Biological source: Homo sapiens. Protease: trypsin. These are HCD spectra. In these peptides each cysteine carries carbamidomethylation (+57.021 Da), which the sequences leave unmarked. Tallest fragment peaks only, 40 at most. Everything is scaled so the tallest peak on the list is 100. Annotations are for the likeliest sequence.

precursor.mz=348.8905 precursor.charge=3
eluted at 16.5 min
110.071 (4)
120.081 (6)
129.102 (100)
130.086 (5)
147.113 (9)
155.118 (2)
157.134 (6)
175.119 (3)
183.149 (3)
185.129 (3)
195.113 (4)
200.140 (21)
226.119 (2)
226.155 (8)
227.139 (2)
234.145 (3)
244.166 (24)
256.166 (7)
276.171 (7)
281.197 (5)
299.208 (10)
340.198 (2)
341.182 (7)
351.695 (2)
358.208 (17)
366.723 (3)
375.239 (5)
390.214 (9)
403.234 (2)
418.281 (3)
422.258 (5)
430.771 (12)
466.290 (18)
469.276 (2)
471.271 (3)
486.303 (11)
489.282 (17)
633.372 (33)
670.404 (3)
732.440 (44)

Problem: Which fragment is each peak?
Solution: 147.113 is y(1) +K, 244.166 is y(2) +P, 358.208 is y(3) +N, 486.303 is y(4) +K, 633.372 is y(5) +F, 732.440 is y(6) +V, 366.723 is y(6)^2+, 430.771 is y(7)^2+ +K, 466.290 is y(8)^2+ +A, 185.129 is b(2) +IA, 129.102 is y(1)-H2O, 130.086 is y(1)-NH3, 226.155 is y(2)-H2O, 227.139 is y(2)-NH3, 340.198 is y(3)-H2O, 341.182 is y(3)-NH3, 469.276 is y(4)-NH3, 422.258 is y(7)-NH3^2+, 157.134 is a(2), 200.140 is int(AK), 276.171 is int(FK), 299.208 is int(AKV), 375.239 is int(KVF), 390.214 is int(FKN), 489.282 is int(VFKN), 120.081 is immonium F

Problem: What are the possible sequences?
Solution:
1. IAKVFKNPK [almost certain, 99%]

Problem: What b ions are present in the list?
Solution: b2.